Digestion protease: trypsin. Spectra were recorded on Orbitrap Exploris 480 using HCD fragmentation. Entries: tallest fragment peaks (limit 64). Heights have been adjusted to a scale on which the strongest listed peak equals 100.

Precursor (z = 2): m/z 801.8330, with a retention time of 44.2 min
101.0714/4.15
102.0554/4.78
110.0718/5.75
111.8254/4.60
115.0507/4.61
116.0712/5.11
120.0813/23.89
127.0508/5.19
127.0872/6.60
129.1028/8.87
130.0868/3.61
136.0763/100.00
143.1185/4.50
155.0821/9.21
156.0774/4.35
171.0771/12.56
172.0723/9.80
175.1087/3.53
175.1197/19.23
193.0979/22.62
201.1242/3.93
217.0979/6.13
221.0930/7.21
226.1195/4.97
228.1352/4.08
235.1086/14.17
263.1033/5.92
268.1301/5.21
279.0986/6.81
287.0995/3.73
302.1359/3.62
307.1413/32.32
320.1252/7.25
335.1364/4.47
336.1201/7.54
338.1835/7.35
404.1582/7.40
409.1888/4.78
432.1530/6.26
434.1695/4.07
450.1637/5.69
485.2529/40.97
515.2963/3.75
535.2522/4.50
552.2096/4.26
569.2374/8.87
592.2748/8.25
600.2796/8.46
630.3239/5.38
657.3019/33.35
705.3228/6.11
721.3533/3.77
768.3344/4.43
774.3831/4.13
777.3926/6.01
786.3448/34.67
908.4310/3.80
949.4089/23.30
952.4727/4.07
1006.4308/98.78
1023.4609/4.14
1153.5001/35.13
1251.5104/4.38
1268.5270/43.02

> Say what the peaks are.
102.0554 -> Imm-E; 115.0507 -> b2; 120.0813 -> Imm-F; 136.0763 -> Imm-Y; 172.0723 -> b3; 175.1197 -> y1; 193.0979 -> internal GY-CO; 221.0930 -> internal GY; 235.1086 -> internal DF-CO; 263.1033 -> internal DF; 279.0986 -> internal YD; 307.1413 -> a4; 320.1252 -> internal DFG; 335.1364 -> b4; 336.1201 -> internal GYD; 338.1835 -> y2; 432.1530 -> b5-H2O; 450.1637 -> b5; 485.2529 -> y3; 600.2796 -> y4; 657.3019 -> y5; 768.3344 -> y6-H2O; 786.3448 -> y6; 949.4089 -> y7; 1006.4308 -> y8; 1153.5001 -> y9; 1251.5104 -> y10-NH3; 1268.5270 -> y10

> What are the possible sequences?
{"GGGYDFGYEGDFYR": 0.99}